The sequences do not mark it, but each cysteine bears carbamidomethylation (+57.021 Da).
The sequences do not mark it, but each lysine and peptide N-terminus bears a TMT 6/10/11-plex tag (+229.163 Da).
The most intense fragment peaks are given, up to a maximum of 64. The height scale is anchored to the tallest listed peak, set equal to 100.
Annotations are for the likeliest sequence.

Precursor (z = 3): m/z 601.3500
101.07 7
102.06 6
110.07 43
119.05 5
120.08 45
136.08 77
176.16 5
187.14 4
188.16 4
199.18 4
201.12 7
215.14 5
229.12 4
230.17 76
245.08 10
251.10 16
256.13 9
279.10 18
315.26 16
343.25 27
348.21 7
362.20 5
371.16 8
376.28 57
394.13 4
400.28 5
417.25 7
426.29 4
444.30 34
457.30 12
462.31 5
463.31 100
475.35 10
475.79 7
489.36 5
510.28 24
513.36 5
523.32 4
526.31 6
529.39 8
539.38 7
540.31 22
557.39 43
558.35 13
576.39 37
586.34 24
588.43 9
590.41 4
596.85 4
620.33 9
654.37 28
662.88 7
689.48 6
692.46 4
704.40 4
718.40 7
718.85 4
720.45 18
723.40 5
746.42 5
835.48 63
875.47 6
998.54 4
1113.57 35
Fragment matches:
immonium Y 136.08
internal TL-CO 187.14
internal LS 201.12
internal TL 215.14
internal DL 229.12
tag ion 230.17
internal YD-CO 251.10
internal YD 279.10
a1 315.26
b1 343.25
y1 376.28
internal DYD 394.13
b2-H2O 426.29
b2 444.30
y2 463.31
a3 529.39
b3-H2O 539.38
b3 557.39
y3 576.39
y4 689.48
a4 692.46
b4 720.45
b5 835.48
b6 998.54
b7 1113.57
Suggested sequence: ITLYDYDLLSK
Probability: 99%
Modifications: only the fixed ones
Calculated monoisotopic mass: 1801.0279 Da
Intensity explained: 63%
Backbone bonds with an ion: 10 of 10
From protein: Dysferlin (Dysf, Q9ESD7)
Neutral mass: 1801.028 Da
Residues the ladder does not order: none

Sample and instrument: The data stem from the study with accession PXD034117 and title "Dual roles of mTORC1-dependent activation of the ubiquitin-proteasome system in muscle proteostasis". The sample comes from Mus musculus. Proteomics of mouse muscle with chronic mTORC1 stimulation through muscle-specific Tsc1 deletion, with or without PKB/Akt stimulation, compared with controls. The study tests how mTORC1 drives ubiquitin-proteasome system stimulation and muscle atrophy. Experimental condition: material: skeletal muscle. Proteins were digested with trypsin. The peptides were measured on Q Exactive HF.